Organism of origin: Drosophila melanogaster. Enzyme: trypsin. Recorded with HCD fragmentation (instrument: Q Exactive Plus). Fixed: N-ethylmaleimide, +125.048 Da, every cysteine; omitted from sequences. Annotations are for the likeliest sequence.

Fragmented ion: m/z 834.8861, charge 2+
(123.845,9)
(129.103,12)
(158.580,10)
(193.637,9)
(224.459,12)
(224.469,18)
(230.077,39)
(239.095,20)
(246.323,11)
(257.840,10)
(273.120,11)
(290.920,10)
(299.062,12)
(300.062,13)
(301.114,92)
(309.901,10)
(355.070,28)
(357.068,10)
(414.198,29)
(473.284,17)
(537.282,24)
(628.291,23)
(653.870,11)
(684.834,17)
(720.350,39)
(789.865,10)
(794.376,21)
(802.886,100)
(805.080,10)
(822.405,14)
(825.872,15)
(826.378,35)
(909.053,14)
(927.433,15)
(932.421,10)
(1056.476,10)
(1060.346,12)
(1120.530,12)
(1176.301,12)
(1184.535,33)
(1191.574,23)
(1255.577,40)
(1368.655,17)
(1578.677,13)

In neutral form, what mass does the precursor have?
(m/z − 1.00728) × 2 = 1667.758 Da.

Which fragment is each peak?
129.103 (y1-H2O), 230.077 (b2), 273.120 (a3), 301.114 (b3), 414.198 (b4), 473.284 (y4-CH4SO), 537.282 (y4), 628.291 (y10(2+)), 684.834 (y11(2+)), 720.350 (y12(2+)), 802.886 (prec-CH4SO(2+)), 825.872 (prec-H2O(2+)), 826.378 (prec-NH3(2+)), 927.433 (y7), 1056.476 (y8), 1120.530 (y9-CH4SO), 1184.535 (y9), 1191.574 (y10-CH4SO), 1255.577 (y10), 1368.655 (y11)

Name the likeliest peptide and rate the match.
- NDALAQEQFDSM(ox)RK, 0.99

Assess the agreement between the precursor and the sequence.
The error is +0.2 ppm relative to the theoretical m/z of 834.8859.

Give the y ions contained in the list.
y4, y7, y8, y9, y10, y11 and y12.

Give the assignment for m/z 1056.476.
m/z 1056.476 is assigned as y8, that is, the last 8 residues (EQFDSMRK), charge 1+.